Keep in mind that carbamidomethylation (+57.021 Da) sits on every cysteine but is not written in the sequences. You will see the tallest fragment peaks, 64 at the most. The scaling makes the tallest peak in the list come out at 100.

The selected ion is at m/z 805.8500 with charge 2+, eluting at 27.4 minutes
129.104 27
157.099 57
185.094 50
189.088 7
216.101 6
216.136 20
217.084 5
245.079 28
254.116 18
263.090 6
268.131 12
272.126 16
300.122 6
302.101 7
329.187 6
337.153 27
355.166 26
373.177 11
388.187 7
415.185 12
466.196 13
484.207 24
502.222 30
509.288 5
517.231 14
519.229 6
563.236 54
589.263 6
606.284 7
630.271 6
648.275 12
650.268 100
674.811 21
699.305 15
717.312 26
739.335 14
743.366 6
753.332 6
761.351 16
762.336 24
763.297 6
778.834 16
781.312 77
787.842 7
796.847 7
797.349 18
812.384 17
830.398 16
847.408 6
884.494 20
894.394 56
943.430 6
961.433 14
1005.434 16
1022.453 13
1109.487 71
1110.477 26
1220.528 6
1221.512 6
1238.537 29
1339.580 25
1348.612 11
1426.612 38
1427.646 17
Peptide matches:
  SPSTESQLMSKGDED - 99%
PTMs: none; Calculated monoisotopic mass: 1609.6777 Da; Error: +4.8 ppm; Intensity explained: 79%; Species: Homo sapiens; Residues whose order the peaks leave open: K11-D13
Peak identities:
129.104 27 unknown
157.099 57 a(2)
185.094 50 b(2)
189.088 7 int(ST)
216.101 6 int(SQ)
216.136 20 int(SK)
217.084 5 int(ES)
245.079 28 y(2)-H2O
254.116 18 b(3)-H2O
263.090 6 y(2)
268.131 12 unknown
272.126 16 b(3)
300.122 6 unknown
302.101 7 int(GDE)
329.187 6 int(SQL)
337.153 27 unknown
355.166 26 b(4)-H2O
373.177 11 b(4)
388.187 7 int(SKGD)
415.185 12 int(PSTE)
466.196 13 unknown
484.207 24 b(5)-H2O
502.222 30 b(5)
509.288 5 unknown
517.231 14 unknown
519.229 6 unknown
563.236 54 y(5)
589.263 6 unknown
606.284 7 unknown
630.271 6 unknown
648.275 12 unknown
650.268 100 y(6)
674.811 21 b(13)²⁺
699.305 15 b(7)-H2O
717.312 26 b(7)
739.335 14 b(14)²⁺
743.366 6 unknown
753.332 6 y(14)-H2O²⁺
761.351 16 unknown
762.336 24 y(14)²⁺
763.297 6 y(7)-H2O
778.834 16 unknown
781.312 77 y(7)
787.842 7 unknown
796.847 7 precursor-H2O²⁺
797.349 18 unknown
812.384 17 b(8)-H2O
830.398 16 b(8)
847.408 6 unknown
884.494 20 unknown
894.394 56 y(8)
943.430 6 b(9)-H2O
961.433 14 b(9)
1005.434 16 y(9)-NH3
1022.453 13 y(9)
1109.487 71 y(10)
1110.477 26 unknown
1220.528 6 y(11)-H2O
1221.512 6 y(11)-NH3
1238.537 29 y(11)
1339.580 25 y(12)
1348.612 11 b(13)
1426.612 38 y(13)
1427.646 17 unknown

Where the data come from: The sample was taken from Homo sapiens. The technique used to fragment the peptides was HCD.